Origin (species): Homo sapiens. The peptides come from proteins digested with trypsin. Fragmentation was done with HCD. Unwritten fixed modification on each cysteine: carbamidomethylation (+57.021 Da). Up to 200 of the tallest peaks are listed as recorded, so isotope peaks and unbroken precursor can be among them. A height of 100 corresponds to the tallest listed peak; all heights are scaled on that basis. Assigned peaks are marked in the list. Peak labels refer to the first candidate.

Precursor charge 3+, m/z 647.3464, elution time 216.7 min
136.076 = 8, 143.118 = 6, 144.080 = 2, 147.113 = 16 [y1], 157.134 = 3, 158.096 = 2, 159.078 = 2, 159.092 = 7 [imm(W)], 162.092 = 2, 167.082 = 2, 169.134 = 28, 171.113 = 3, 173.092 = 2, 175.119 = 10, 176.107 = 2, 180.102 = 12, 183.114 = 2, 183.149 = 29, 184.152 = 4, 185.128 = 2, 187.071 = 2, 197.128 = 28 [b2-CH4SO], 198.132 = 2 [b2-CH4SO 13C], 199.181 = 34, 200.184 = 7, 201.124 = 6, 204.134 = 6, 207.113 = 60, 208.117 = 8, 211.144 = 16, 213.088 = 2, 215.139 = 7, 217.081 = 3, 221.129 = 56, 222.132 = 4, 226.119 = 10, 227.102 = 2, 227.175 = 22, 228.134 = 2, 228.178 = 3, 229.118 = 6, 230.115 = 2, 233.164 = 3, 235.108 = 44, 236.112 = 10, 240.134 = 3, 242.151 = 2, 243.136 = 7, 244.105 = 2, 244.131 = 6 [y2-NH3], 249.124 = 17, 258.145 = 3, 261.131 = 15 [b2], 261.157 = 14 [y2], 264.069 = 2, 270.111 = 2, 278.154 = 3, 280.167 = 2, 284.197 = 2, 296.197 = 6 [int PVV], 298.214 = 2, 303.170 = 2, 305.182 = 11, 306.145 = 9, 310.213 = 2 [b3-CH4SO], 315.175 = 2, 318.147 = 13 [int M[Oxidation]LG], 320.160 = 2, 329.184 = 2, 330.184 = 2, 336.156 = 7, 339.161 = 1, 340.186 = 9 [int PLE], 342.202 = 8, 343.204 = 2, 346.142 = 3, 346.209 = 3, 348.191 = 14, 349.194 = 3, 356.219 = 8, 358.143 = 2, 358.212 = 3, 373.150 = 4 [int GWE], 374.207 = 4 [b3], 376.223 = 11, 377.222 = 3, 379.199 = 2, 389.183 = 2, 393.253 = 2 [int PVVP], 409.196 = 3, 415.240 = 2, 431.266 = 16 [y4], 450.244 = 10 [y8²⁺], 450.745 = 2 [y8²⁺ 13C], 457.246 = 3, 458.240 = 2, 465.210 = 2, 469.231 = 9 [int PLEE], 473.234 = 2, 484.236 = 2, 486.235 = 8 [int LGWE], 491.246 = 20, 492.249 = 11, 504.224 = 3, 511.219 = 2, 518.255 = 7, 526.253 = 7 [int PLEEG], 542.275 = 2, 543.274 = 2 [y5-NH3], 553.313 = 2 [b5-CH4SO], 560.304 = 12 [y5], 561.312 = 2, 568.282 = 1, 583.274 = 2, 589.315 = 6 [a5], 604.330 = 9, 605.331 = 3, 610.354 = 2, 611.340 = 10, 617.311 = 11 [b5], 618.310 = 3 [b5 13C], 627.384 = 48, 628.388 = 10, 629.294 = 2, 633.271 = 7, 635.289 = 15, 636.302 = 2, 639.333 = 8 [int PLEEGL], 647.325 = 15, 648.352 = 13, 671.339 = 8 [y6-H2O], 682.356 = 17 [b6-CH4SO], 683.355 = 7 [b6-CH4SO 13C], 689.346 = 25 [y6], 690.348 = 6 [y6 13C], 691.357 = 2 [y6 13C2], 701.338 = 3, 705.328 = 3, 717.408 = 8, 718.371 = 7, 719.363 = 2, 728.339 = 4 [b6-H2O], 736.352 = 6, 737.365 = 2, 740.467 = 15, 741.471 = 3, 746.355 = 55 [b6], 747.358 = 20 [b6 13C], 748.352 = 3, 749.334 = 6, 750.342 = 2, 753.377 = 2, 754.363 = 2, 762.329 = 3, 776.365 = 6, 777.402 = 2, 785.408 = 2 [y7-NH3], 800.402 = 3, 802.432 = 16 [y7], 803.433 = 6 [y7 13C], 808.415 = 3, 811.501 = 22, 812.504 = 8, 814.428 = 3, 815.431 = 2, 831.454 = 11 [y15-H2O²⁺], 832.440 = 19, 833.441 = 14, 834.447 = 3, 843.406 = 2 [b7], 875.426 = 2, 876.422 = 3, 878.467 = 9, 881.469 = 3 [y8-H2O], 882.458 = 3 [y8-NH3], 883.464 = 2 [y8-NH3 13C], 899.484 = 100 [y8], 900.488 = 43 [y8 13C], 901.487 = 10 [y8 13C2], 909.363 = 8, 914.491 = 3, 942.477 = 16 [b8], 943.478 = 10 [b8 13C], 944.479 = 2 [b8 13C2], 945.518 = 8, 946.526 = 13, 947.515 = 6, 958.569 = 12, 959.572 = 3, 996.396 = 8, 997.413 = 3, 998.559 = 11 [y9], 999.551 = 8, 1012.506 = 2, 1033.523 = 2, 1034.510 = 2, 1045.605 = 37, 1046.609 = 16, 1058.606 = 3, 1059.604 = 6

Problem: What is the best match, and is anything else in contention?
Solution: LM[Oxidation]LGWEPVVPLEEGLNK [99%]